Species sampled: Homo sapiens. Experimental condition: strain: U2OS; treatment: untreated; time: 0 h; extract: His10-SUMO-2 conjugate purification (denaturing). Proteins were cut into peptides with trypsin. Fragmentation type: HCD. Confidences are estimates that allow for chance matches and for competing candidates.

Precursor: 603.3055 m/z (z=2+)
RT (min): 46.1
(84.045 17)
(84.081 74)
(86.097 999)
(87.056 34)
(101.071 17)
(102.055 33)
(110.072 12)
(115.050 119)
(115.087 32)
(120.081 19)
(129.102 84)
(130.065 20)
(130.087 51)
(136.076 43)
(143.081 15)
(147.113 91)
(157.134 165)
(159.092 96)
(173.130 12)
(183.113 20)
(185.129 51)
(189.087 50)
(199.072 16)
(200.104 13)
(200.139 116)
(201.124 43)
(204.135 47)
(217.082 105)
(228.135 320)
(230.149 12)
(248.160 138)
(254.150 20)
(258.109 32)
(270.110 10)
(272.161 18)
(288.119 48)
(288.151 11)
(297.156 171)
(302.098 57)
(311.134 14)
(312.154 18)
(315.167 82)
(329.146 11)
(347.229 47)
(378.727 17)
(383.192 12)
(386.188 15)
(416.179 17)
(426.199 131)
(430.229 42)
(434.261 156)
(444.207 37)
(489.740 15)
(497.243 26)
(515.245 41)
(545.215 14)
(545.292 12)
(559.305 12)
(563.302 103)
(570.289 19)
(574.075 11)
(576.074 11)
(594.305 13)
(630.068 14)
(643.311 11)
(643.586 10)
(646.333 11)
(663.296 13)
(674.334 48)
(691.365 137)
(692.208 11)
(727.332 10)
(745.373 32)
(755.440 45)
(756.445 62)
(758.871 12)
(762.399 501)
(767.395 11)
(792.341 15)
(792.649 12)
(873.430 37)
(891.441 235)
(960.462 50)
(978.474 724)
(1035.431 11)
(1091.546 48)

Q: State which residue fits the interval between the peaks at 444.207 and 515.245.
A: Delta = 71.038; match: alanine (A) (residue mass 71.037).

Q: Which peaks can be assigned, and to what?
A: 147.113 (y1 +K) | 248.160 (y2 +T) | 347.229 (y3 +V) | 434.261 (y4 +S) | 563.302 (y5 +E) | 691.365 (y6 +Q) | 762.399 (y7 +A) | 891.441 (y8 +E) | 978.474 (y9 +S) | 489.740 (y9++) | 115.050 (b1 +(+43.01)-A) | 228.135 (b2 +I) | 315.167 (b3 +S) | 444.207 (b4 +E) | 515.245 (b5 +A) | 129.102 (y1-H2O) | 130.087 (y1-NH3) | 230.149 (y2-H2O) | 545.292 (y5-H2O) | 674.334 (y6-NH3) | 745.373 (y7-NH3) | 873.430 (y8-H2O) | 960.462 (y9-H2O) | 297.156 (b3-H2O) | 426.199 (b4-H2O) | 87.056 (a1) | 200.139 (a2) | 173.130 (internal IS-CO) | 183.113 (internal IS-H2O) | 189.087 (internal SE-CO) | 199.072 (internal SE-H2O) | 200.104 (internal AQ) | 201.124 (internal IS) | 217.082 (internal SE) | 258.109 (internal QE) | 270.110 (internal SEA-H2O) | 288.119 (internal SEA) | 311.134 (internal EAQ-H2O) | 329.146 (internal EAQ) | 416.179 (internal SEAQ) | 84.045 (immonium E-H2O) | 84.081 (immonium K-NH3) | 86.097 (immonium L/I) | 101.071 (immonium Q) | 102.055 (immonium E)

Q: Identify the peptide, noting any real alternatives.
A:
  (+43.01)-AISEAQESVTK (99%)

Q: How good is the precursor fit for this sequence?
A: Error in ppm: +2.4 (calculated m/z 603.3040).

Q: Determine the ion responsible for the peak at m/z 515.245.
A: The peak at m/z 515.245 is assigned to b5, which represents the first 5 residues (AISEA), charge 1+.

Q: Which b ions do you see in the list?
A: b1, b2, b3, b4 and b5.

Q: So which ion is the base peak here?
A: m/z: 86.097 | Ion: immonium L/I | Description: the immonium ion of leucine or isoleucine